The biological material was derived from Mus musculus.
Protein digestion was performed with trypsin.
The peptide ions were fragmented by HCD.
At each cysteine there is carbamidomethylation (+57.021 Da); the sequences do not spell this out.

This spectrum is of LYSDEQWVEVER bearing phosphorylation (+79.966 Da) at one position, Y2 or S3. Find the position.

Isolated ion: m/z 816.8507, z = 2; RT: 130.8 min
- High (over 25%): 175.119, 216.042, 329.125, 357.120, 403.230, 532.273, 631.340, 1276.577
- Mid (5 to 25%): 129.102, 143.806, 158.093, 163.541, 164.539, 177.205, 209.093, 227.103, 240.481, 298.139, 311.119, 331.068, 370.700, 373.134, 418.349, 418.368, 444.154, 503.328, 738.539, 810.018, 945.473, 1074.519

The residue carrying it is Y2: LY(ph)SDEQWVEVER. Take b2 at 357.120 and y10 at 1276.577: this evidence fits Y2 and not S3.

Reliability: 99%
Peak assignments: 158.093 -> y1-NH3; 175.119 -> y1; 216.042 -> imm Y(ph); 329.125 -> a2; 331.068 -> internal Y(ph)S; 357.120 -> b2; 373.134 -> internal DEQ; 403.230 -> y3; 444.154 -> b3; 532.273 -> y4; 631.340 -> y5; 945.473 -> y7; 1074.519 -> y8; 1276.577 -> y10